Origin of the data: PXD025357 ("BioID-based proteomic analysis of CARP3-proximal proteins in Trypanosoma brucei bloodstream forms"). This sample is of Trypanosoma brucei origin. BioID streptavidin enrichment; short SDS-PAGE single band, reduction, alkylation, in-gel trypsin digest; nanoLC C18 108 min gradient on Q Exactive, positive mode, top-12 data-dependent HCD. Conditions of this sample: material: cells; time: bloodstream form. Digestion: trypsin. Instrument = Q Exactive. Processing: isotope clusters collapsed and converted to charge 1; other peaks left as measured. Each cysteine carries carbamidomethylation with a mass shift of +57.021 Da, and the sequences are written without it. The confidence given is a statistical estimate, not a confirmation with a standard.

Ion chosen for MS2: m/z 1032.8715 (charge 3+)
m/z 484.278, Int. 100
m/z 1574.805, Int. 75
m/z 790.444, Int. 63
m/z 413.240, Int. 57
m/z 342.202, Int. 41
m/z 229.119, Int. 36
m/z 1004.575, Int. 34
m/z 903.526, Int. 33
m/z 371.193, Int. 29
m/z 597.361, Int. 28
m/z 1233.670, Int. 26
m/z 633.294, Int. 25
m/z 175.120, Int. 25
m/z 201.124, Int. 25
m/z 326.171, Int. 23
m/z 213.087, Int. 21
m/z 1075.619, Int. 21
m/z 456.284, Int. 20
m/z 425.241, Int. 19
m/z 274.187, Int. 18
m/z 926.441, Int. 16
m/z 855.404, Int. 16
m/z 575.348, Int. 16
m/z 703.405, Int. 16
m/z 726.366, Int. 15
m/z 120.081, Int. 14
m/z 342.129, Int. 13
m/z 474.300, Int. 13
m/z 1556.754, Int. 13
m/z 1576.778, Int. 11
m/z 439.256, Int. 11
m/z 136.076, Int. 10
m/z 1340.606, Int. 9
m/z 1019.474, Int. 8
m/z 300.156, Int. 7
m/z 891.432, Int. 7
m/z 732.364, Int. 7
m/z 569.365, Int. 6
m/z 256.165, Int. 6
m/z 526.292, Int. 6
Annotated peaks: y1 175.120, a2 201.124, internal PD 213.087, b2 229.119, internal LAA 256.165, y2 274.187, internal LPD 326.171, internal PDE 342.129, b3 342.202, b4 413.240, internal PDIV 425.241, internal LPDI 439.256, a5 456.284, y4 474.300, b5 484.278, a6 569.365, y5 575.348, b6 597.361, y6 703.405, y7 790.444, y8 903.526, y9 1004.575, y10 1075.619, y12 1233.670, y15 1574.805
Candidate: DILAALPDIVTAEEAPDEGTATLSQTTVVR, probability 0.99
Cleavages seen: 16 of 29 | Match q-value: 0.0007 | From protein: MYND-type domain-containing protein (Tb07.21H15.320, Q57XS7) | Protein positions: 251-280 | Organism: Trypanosoma brucei | Stretches of unproven order: D1-I2, P7-A15, P16-E18, G19-T20, T27-V28